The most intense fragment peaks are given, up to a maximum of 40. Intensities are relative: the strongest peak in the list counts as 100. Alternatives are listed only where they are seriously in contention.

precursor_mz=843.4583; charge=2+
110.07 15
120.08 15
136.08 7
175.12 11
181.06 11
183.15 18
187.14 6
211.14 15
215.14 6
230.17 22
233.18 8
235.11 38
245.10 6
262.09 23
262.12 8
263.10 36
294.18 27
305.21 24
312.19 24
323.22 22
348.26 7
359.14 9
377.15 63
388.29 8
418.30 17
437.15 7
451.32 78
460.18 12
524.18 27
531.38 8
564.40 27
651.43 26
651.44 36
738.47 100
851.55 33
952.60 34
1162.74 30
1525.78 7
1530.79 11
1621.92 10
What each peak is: 451.32 y1 +K(tmtpro); 564.40 y2 +L; 651.44 y3 +S; 738.47 y4 +S; 851.55 y5 +I; 952.60 y6 +T; 1162.74 y8 +PL; 263.10 b2 +DF; 377.15 b3 +N; 524.18 b4 +M(ox); 245.10 b2-18; 359.14 b3-18; 460.18 b4-64; 235.11 a2; 183.15 int. PL-28; 187.14 int. LT-28; 211.14 int. PL; 215.14 int. LT; 262.09 int. NM(ox); 262.12 int. FN; 294.18 int. PLT-18; 312.19 int. PLT; 120.08 immonium F; 305.21 intact tag
Possible identities:
1. DFNM(ox)PLTISSLK(tmtpro) (0.99)
Precursor mass error: -0.6 ppm; Share of listed intensity explained: 78%; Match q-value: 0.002; Protein match: PDZ and LIM domain protein 5 (PDLIM5, Q96HC4); Observed mass: 1684.902 Da; Order not fixed by the main ion series: D1-F2, P5-L6

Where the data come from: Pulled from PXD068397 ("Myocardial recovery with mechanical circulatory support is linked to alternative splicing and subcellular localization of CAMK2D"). The biological source of the sample is Homo sapiens. Digest: trypsin. The spectra were recorded on Q Exactive HF-X. Peaks come from MaxQuant's processed lists, in which most multiply charged fragments are given as 1+.